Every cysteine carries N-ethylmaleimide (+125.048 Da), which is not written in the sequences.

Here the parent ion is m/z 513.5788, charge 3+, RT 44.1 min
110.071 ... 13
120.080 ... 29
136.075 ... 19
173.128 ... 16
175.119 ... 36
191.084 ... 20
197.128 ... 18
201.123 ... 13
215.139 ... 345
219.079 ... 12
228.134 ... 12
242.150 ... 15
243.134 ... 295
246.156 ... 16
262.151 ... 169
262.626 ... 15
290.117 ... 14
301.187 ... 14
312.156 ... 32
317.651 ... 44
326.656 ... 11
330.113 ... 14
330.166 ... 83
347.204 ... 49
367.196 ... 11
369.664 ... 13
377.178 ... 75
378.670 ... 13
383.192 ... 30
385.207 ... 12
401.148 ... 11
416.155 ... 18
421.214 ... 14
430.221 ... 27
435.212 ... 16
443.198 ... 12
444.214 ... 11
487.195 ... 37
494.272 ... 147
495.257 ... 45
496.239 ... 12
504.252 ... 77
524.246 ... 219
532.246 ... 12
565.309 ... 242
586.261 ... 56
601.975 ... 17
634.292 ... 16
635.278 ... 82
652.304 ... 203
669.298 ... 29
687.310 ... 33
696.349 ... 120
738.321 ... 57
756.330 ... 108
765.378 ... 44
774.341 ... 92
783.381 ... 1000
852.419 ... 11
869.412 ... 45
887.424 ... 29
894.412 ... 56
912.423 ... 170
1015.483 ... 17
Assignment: YDHAVTSLQFDSR
Assignment confidence: near certain, 99%
Bond coverage: 10 of 12
Observed mass: 1537.715 Da
Assigned peaks: 175.12 -> y(1), 262.15 -> y(2), 377.18 -> y(3), 524.25 -> y(4), 262.63 -> y(4)(2+), 652.30 -> y(5), 326.66 -> y(5)(2+), 852.42 -> y(7), 416.16 -> b(3), 487.20 -> b(4), 586.26 -> b(5), 687.31 -> b(6), 774.34 -> b(7), 887.42 -> b(8), 444.21 -> b(8)(2+), 1015.48 -> b(9), 634.29 -> y(5)-H2O, 635.28 -> y(5)-NH3, 317.65 -> y(5)-H2O(2+), 669.30 -> b(6)-H2O, 756.33 -> b(7)-H2O, 378.67 -> b(7)-H2O(2+), 869.41 -> b(8)-H2O, 435.21 -> b(8)-H2O(2+), 110.07 -> immonium H, 120.08 -> immonium F, 136.08 -> immonium Y

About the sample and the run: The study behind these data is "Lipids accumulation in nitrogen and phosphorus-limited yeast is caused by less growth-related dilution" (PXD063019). Organisms in this study: Yarrowia lipolytica and Rhodotorula toruloides. Recorded for this sample: strain: IFO0880; material: cells; method: label-free data-dependent acquisition, Orbitrap Fusion Lumos. enzyme=trypsin. Fragmented by HCD.